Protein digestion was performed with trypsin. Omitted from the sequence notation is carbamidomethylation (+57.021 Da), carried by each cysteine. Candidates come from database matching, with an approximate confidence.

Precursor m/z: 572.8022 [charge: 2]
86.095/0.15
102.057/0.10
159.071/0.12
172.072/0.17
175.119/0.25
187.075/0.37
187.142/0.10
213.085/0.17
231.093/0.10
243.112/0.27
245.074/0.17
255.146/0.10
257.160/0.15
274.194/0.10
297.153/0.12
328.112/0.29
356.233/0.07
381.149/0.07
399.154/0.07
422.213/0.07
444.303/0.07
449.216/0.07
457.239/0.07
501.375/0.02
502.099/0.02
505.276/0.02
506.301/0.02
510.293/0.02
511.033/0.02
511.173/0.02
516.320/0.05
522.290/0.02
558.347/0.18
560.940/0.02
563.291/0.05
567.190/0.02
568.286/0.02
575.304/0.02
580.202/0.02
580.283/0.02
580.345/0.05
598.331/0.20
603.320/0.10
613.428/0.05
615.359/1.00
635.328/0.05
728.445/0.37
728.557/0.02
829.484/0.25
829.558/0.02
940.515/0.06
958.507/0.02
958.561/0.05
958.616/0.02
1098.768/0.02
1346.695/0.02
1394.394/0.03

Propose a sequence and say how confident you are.
ADETIGNAVVR [99%]

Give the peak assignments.
immonium L/I at 86.095 | immonium E at 102.057 | a2 at 159.071 | internal GN at 172.072 | y1 at 175.119 | b2 at 187.075 | internal GNA at 243.112 | internal DE at 245.074 | y2-NH3 at 257.160 | y2 at 274.194 | y3-NH3 at 356.233 | b4-H2O at 399.154 | y4 at 444.303 | y5 at 558.347 | y6-NH3 at 598.331 | y6 at 615.359 | y7 at 728.445 | y8 at 829.484 | y9-H2O at 940.515 | y9 at 958.507

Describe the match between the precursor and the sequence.
Using the theoretical m/z of 572.8015, one obtains an error of +1.3 ppm.

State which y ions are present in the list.
y1, y2, y4, y5, y6, y7, y8 and y9.